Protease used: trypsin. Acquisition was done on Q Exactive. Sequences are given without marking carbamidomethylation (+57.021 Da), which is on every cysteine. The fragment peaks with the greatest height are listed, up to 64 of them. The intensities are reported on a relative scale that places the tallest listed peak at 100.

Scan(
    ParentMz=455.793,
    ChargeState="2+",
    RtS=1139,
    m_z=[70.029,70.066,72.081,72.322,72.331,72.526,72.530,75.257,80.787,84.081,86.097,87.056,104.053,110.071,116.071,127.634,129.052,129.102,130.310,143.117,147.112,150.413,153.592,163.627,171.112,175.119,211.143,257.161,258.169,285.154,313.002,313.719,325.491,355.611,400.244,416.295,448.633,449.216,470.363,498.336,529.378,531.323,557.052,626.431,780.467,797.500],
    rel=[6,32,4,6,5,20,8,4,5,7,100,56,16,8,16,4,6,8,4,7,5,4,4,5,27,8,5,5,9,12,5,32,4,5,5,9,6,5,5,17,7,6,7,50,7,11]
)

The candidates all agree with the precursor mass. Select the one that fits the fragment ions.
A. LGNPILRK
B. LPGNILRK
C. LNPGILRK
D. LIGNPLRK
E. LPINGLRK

Answer: A

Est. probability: 99%
Peak annotations: 86.097 -> immonium L/I | 87.056 -> immonium N | 626.431 -> y5 | 70.066 -> immonium P | 313.719 -> y5^2 | 171.112 -> b2 | 285.154 -> b3 | 797.500 -> y7 | 416.295 -> y3 | 129.102 -> y1-H2O | 143.117 -> a2 | 529.378 -> y4 | 84.081 -> immonium K-NH3 | 780.467 -> y7-NH3 | 257.161 -> a3 | 147.112 -> y1 | 211.143 -> PI internal